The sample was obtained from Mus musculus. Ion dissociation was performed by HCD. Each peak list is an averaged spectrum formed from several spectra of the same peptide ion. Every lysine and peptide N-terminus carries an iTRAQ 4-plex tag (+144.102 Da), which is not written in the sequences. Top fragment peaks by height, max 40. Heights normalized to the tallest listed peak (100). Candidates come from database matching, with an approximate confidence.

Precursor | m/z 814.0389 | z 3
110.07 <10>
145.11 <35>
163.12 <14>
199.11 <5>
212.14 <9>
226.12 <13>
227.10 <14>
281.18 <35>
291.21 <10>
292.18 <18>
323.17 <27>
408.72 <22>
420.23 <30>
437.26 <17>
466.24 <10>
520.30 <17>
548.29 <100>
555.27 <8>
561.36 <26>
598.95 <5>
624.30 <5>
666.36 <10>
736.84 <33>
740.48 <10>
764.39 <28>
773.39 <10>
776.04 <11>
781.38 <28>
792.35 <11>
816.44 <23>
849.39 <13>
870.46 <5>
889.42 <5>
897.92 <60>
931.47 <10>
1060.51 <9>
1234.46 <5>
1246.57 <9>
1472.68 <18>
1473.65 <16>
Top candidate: FQQPPQPEGEEDAS(ph)DGGRK, probability 99%
Modified residues: phosphorylation on S14
Elemental formula: C94[13C]6H155N28[15N]2O39P
Calculated monoisotopic mass: 2439.0947 Da
Cleavages seen: 6 of 18
From protein: RNA cytosine C(5)-methyltransferase NSUN2 (Nsun2, Q1HFZ0)
Peak annotations: [(291.21, "y1"), (561.36, "y4"), (281.18, "y4^2"), (292.18, "b1"), (420.23, "b2"), (548.29, "b3"), (870.46, "b6"), (816.44, "y7-98"), (408.72, "y7-98^2"), (931.47, "y8-98"), (466.24, "y8-98^2"), (1060.51, "y9-98"), (1246.57, "y11-98"), (1472.68, "y13-98"), (736.84, "y13-98^2"), (849.39, "y15-98^2"), (897.92, "y16-98^2"), (520.30, "a3"), (781.38, "precursor-98^3"), (199.11, "int(PE-28)"), (226.12, "int(QP)"), (227.10, "int(PE)"), (323.17, "int(QPP)"), (145.11, "cleaved tag")]